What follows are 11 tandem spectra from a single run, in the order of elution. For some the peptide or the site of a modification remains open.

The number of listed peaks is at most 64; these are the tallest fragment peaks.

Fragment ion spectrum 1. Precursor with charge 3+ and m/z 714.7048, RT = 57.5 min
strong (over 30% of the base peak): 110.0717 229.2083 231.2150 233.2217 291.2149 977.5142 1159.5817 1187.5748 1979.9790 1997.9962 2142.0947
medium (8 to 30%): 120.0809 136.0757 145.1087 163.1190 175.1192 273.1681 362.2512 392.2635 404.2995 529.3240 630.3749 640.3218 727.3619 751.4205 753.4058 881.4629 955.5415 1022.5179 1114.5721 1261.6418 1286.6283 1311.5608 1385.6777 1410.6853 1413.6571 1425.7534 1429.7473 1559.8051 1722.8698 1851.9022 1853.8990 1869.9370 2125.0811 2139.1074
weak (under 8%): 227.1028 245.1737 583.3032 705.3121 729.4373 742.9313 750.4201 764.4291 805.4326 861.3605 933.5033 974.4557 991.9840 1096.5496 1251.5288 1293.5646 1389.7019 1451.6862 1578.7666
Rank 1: (itraq4)-QFYGIQFHPEVTHTK(itraq4) plus a sodium ion in place of a proton (+21.982 Da), site not determined
Confidence in the match: strong
Alternative assignments: -
Source protein: GMP synthase [glutamine-hydrolyzing] (guaA, Q5F4X9)
Precursor neutral mass: 2141.093 Da
Annotation: 291.2149 = y_1, 392.2635 = y_2, 529.3240 = y_3, 630.3749 = y_4, 729.4373 = y_5, 977.5142 = y_7, 1114.5721 = y_8, 1261.6418 = y_9, 1389.7019 = y_10, 1559.8051 = y_12, 1722.8698 = y_13, 1869.9370 = y_14, 273.1681 = b_1, 583.3032 = b_3, 640.3218 = b_4, 753.4058 = b_5, 881.4629 = b_6, 1413.6571 = b_10, 1851.9022 = b_14, 245.1737 = a_1, 1385.6777 = a_10, 2142.0947 = precursor, 110.0717 = H immonium, 120.0809 = F immonium, 136.0757 = Y immonium, 145.1087 = whole tag

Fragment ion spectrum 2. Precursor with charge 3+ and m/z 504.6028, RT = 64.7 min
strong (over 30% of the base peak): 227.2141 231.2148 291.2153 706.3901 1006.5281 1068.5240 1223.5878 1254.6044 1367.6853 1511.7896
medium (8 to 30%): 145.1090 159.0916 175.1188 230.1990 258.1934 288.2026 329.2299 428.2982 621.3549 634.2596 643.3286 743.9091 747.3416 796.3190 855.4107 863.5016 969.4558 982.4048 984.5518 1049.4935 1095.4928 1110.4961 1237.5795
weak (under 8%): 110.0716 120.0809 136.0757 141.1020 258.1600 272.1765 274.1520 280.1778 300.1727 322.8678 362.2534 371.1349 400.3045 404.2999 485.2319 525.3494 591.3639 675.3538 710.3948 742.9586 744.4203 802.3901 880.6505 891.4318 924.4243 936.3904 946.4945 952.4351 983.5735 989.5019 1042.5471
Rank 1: (itraq4)-LWVNPDC(cam)GLK(itraq4), carrying a sodium ion in place of a proton (+21.982 Da) at an undetermined site
Confidence in the match: strong
Alternative assignments: -
Source protein: 5-methyltetrahydropteroyltriglutamate--homocysteine methyltransferase (metE, Q5F863)
Precursor neutral mass: 1510.787 Da
Annotation: 291.2153 = y_1, 404.2999 = y_2, 621.3549 = y_4, 855.4107 = y_6, 969.4558 = y_7, 485.2319 = y_7++, 1068.5240 = y_8, 1254.6044 = y_9, 258.1934 = b_1, 952.4351 = y_7-NH3, 1237.5795 = y_9-NH3, 230.1990 = a_1, 1511.7896 = precursor, 159.0916 = W immonium, 145.1090 = whole tag

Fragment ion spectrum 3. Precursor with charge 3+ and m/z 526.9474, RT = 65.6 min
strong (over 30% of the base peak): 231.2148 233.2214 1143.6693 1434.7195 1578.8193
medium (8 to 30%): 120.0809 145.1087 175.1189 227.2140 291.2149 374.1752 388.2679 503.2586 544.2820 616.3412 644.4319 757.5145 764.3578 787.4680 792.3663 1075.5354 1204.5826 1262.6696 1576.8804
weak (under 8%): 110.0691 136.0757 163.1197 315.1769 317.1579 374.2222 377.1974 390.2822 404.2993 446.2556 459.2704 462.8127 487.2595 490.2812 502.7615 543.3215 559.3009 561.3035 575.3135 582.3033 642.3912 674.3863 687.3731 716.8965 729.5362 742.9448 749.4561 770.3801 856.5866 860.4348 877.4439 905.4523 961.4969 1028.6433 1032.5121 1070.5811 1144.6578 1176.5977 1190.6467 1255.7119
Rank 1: (itraq4)-GDGIGPEIVAETVR with a sodium ion in place of a proton (+21.982 Da) (unlocalised)
Confidence in the match: strong
Alternative assignments: -
Source protein: 3-isopropylmalate dehydrogenase (leuB, Q5F8T6)
Precursor neutral mass: 1577.820 Da
Annotation: 175.1189 = y_1, 575.3135 = y_5, 674.3863 = y_6, 787.4680 = y_7, 1262.6696 = y_12, 317.1579 = b_2, 374.1752 = b_3, 487.2595 = b_4, 544.2820 = b_5, 792.3663 = b_7, 905.4523 = b_8, 1075.5354 = b_10, 1204.5826 = b_11, 459.2704 = a_4, 877.4439 = a_8, 1176.5977 = a_11, 1578.8193 = precursor, 145.1087 = whole tag

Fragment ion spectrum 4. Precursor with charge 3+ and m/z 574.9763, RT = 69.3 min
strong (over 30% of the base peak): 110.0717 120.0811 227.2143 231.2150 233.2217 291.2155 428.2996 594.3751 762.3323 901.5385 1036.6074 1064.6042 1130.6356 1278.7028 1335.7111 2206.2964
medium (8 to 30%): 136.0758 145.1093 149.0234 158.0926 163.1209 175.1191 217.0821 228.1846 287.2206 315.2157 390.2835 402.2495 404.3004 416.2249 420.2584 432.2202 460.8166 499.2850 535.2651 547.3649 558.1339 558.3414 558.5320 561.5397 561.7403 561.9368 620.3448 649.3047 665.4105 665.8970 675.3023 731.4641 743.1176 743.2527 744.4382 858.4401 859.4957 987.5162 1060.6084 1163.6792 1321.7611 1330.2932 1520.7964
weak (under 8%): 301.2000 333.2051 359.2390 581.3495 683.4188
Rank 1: (itraq4)-GILFVGAGVSGGEEGAR at M+3
Confidence in the match: strong
Alternative assignments: -
Precursor neutral mass: 1721.907 Da (M+3 peak)
Annotation: 175.1191 = y_1, 432.2202 = y_4, 675.3023 = y_7, 762.3323 = y_8, 315.2157 = b_2, 428.2996 = b_3, 731.4641 = b_6, 158.0926 = y_1-NH3, 287.2206 = a_2, 120.0811 = F immonium, 145.1093 = whole tag

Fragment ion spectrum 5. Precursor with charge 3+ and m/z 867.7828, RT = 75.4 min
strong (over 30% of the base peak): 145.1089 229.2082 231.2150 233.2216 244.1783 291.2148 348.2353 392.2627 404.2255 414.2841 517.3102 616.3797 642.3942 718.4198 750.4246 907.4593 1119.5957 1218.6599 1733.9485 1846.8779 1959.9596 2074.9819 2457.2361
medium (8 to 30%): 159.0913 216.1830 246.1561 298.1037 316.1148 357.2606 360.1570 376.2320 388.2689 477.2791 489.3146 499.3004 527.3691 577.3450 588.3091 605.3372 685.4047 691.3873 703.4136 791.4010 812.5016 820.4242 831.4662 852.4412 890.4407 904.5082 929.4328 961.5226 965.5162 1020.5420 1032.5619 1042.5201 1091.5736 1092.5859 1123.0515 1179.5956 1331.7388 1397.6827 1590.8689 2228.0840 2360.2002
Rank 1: unassigned
Precursor neutral mass: 2600.327 Da

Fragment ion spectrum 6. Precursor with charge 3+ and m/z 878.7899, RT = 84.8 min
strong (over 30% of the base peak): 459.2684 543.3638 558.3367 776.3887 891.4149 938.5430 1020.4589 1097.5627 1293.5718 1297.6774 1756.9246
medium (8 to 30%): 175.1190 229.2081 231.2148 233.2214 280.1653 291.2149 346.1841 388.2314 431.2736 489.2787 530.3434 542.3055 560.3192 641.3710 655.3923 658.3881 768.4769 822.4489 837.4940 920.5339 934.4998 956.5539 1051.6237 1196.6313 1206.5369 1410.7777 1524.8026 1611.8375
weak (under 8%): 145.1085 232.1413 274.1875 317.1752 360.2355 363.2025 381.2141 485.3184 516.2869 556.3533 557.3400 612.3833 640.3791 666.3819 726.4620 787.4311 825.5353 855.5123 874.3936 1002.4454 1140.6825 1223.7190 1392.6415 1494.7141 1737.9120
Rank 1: (itraq4)-SGVAVPLSTIATVSWEN(deam)GTEQSVR at M+1
Confidence in the match: strong
Alternative assignments: -
Precursor neutral mass: 2633.348 Da (M+1 peak)
Annotation: 175.1190 = y_1, 274.1875 = y_2, 489.2787 = y_4, 776.3887 = y_7, 891.4149 = y_8, 1020.4589 = y_9, 1206.5369 = y_10, 1293.5718 = y_11, 1392.6415 = y_12, 232.1413 = b_1, 388.2314 = b_3, 459.2684 = b_4, 558.3367 = b_5, 655.3923 = b_6, 768.4769 = b_7, 855.5123 = b_8, 956.5539 = b_9, 1140.6825 = b_11, 874.3936 = y_8-NH3, 1002.4454 = y_9-H2O, 837.4940 = b_8-H2O, 938.5430 = b_9-H2O, 1051.6237 = b_10-H2O, 1223.7190 = b_12-H2O, 360.2355 = a_3, 431.2736 = a_4, 530.3434 = a_5, 145.1085 = whole tag

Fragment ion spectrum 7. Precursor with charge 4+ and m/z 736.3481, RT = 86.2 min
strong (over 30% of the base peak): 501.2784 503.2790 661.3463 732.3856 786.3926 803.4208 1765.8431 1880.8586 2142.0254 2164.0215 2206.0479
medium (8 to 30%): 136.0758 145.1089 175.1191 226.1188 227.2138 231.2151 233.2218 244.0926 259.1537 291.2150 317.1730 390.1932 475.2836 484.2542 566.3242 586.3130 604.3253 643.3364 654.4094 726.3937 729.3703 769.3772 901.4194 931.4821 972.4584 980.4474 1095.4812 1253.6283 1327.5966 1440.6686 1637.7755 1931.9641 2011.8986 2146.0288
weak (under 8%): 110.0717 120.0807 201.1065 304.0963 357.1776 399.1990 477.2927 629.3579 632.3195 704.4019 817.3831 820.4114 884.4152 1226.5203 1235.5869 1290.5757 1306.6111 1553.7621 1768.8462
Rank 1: (itraq4)-NMITGAAQMDGAILVC(cam)SAADGPMPQTR plus a sodium ion in place of a proton (+21.982 Da), site not determined
Confidence in the match: strong
Alternative assignments: -
Precursor neutral mass: 2941.363 Da
Annotation: 175.1191 = y_1, 501.2784 = y_4, 632.3195 = y_5, 729.3703 = y_6, 786.3926 = y_7, 901.4194 = y_8, 972.4584 = y_9, 1290.5757 = y_12, 1880.8586 = y_18, 2011.8986 = y_19, 259.1537 = b_1, 390.1932 = b_2, 503.2790 = b_3, 604.3253 = b_4, 661.3463 = b_5, 732.3856 = b_6, 803.4208 = b_7, 931.4821 = b_8, 1327.5966 = b_12, 1440.6686 = b_13, 1553.7621 = b_14, 484.2542 = y_4-NH3, 769.3772 = y_7-NH3, 586.3130 = b_4-H2O, 643.3364 = b_5-H2O, 475.2836 = a_3, 226.1188 = internal-PQ, 244.0926 = internal-ADG, 145.1089 = whole tag

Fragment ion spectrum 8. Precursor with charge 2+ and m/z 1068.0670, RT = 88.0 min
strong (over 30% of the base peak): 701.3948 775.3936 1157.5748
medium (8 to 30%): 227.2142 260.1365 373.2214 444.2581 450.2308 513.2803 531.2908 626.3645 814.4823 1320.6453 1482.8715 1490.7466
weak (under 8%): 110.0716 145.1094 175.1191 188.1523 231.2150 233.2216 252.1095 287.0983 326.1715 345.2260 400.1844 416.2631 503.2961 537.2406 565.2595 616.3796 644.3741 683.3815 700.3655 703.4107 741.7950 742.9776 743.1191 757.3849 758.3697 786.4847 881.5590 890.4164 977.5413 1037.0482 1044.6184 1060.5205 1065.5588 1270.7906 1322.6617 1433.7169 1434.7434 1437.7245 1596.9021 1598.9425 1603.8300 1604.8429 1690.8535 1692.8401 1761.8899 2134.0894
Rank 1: (itraq4)-DIASLGIYPAVDPLDSTSR at M+1
Confidence in the match: very strong
Alternative assignments: -
Source protein: ATP synthase subunit beta (atpD, Q5F4Z0)
Precursor neutral mass: 2134.119 Da (M+1 peak)
Annotation: 175.1191 = y_1, 450.2308 = y_4, 565.2595 = y_5, 775.3936 = y_7, 890.4164 = y_8, 1060.5205 = y_10, 1157.5748 = y_11, 1320.6453 = y_12, 1433.7169 = y_13, 1490.7466 = y_14, 1603.8300 = y_15, 1690.8535 = y_16, 1761.8899 = y_17, 260.1365 = b_1, 373.2214 = b_2, 444.2581 = b_3, 531.2908 = b_4, 644.3741 = b_5, 701.3948 = b_6, 814.4823 = b_7, 977.5413 = b_8, 757.3849 = y_7-H2O, 758.3697 = y_7-NH3, 513.2803 = b_4-H2O, 626.3645 = b_5-H2O, 683.3815 = b_6-H2O, 345.2260 = a_2, 416.2631 = a_3, 503.2961 = a_4, 616.3796 = a_5, 786.4847 = a_7, 326.1715 = internal-DPL, 145.1094 = whole tag, 1604.8429 = y_15 isotope

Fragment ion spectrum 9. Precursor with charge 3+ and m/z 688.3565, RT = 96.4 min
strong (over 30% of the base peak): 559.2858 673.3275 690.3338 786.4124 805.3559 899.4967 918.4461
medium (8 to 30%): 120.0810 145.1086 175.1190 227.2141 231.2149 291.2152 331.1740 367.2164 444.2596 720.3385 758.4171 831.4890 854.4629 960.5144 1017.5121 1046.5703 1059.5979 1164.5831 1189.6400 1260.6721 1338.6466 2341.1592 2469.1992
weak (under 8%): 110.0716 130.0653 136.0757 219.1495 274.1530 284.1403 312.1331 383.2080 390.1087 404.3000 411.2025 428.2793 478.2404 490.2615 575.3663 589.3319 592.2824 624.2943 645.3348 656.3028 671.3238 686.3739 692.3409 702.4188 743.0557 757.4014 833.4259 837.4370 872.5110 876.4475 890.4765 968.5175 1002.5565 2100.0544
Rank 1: (itraq4)-EGLDNLIFVIN(deam)C(cam)NLQR
Confidence in the match: strong
Alternative assignments: -
Source protein: Pyruvate dehydrogenase E1 component (aceE, A0A1D3IEW3)
Precursor neutral mass: 2062.048 Da
Annotation: 175.1190 = y_1, 690.3338 = y_5, 805.3559 = y_6, 918.4461 = y_7, 1017.5121 = y_8, 1164.5831 = y_9, 274.1530 = b_1, 331.1740 = b_2, 444.2596 = b_3, 559.2858 = b_4, 673.3275 = b_5, 786.4124 = b_6, 899.4967 = b_7, 1046.5703 = b_8, 656.3028 = b_5-NH3, 645.3348 = a_5, 758.4171 = a_6, 390.1087 = internal-N(deam)C(cam)N, 120.0810 = F immonium, 145.1086 = whole tag

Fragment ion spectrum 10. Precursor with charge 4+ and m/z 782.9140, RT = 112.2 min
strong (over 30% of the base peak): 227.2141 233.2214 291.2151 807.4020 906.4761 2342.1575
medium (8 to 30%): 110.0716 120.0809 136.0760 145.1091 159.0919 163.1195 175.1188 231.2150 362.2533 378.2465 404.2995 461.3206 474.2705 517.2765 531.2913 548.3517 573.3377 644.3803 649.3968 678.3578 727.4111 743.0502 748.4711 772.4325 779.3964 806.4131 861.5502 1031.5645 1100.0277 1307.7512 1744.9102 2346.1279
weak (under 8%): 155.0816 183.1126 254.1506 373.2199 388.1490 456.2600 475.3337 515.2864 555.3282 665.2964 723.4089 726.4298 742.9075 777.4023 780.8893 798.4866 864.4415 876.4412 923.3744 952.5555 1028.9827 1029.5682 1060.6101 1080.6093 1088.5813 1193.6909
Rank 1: (itraq4)-LTN(deam)GFEVISYIGGEGHNLQEHSVVLIR at M+2
Confidence in the match: strong
Alternative assignments: -
Source protein: Small ribosomal subunit protein uS12 (rpsL, Q5F5S1)
Precursor neutral mass: 3127.627 Da (M+2 peak)
Annotation: 175.1188 = y_1, 952.5555 = y_8, 1080.6093 = y_9, 1193.6909 = y_10, 1307.7512 = y_11, 1744.9102 = y_16, 474.2705 = b_3, 531.2913 = b_4, 678.3578 = b_5, 807.4020 = b_6, 906.4761 = b_7, 876.4412 = b_23+++, 742.9075 = y_13-NH3++, 864.4415 = y_16-NH3++, 456.2600 = b_3-H2O, 1088.5813 = b_9-H2O, 110.0716 = H immonium, 120.0809 = F immonium, 136.0760 = Y immonium, 145.1091 = whole tag

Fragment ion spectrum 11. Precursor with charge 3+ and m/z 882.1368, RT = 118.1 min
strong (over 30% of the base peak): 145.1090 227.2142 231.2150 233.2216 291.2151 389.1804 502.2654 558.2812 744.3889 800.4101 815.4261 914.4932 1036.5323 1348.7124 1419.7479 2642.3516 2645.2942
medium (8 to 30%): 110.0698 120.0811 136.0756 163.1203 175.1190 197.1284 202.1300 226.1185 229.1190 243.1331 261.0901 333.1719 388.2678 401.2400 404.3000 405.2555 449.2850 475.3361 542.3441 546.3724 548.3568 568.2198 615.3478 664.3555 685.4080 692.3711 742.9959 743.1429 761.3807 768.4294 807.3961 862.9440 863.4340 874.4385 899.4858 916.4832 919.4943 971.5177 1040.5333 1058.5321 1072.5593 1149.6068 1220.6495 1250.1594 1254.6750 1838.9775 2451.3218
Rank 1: (itraq4)-GMPQIEVTFDIDAN(deam)GILHVSAK(itraq4)
Confidence in the match: weak
Alternative assignments: (itraq4)-GMPQIEVTFDIDANGILHVSAK(itraq4) at M+1 - very weak
Source protein: Chaperone protein DnaK (dnaK, Q5F6W5)
Precursor neutral mass: 2643.389 Da
Annotation for the first candidate: 291.2151 = y_1, 449.2850 = y_3, 548.3568 = y_4, 685.4080 = y_5, 202.1300 = b_1, 333.1719 = b_2, 558.2812 = b_4, 800.4101 = b_6, 899.4858 = b_7, 914.4932 = y_16-NH3++, 1040.5333 = b_18-NH3++, 110.0698 = H immonium, 120.0811 = F immonium, 145.1090 = whole tag

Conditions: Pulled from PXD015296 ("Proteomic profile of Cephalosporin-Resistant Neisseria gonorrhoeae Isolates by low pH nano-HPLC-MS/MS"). This sample is of Neisseria gonorrhoeae origin. The study compares the whole-cell proteomes of three extended-spectrum cephalosporin-resistant Neisseria gonorrhoeae clinical isolates with the susceptible reference strain ATCC 49226 to explore resistance mechanisms. All four strains were labelled with iTRAQ 4plex, mixed, and fractionated by high-pH reversed-phase chromatography before low-pH nano-LC-MS/MS. Enzyme: trypsin. Acquisition was done on Q Exactive.